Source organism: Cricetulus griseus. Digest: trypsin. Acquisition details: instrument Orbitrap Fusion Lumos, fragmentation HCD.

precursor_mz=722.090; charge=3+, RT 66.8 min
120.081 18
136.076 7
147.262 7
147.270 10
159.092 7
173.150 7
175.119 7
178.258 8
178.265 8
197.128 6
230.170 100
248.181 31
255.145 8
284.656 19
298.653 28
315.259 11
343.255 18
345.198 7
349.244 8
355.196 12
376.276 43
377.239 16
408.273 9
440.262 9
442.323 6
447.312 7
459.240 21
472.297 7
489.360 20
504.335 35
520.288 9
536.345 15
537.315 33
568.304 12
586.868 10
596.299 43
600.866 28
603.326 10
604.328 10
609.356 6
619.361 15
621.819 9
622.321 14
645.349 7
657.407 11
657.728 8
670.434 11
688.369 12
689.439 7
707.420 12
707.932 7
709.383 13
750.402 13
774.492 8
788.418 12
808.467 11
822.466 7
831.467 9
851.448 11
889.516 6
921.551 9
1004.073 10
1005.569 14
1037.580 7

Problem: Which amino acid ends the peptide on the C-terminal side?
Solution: K (lysine).

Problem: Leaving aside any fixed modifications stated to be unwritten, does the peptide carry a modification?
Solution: Yes. The peptide carries the following: a TMT 6/10/11-plex tag on the N-terminus, a TMT 6/10/11-plex tag on K3 and a TMT 6/10/11-plex tag on K13.

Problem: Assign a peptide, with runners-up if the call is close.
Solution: [TMT6plex]-LEK[TMT6plex]LEELTMDGAK[TMT6plex]
Conf.: 99%
Other contenders: -

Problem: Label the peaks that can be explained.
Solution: whole tag = 230.170; a1 = 315.259; b1 = 343.255; y1 = 376.276; y2 = 447.312; b2 = 472.297; y3 = 504.335; b5^2+ = 536.345; b6^2+ = 600.866; y4 = 619.361; b7^2+ = 657.407; b8^2+ = 707.932; y5 = 750.402; y6 = 851.448

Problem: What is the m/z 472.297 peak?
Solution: m/z 472.297 is b2: the first 2 residues (LE), charge 1+.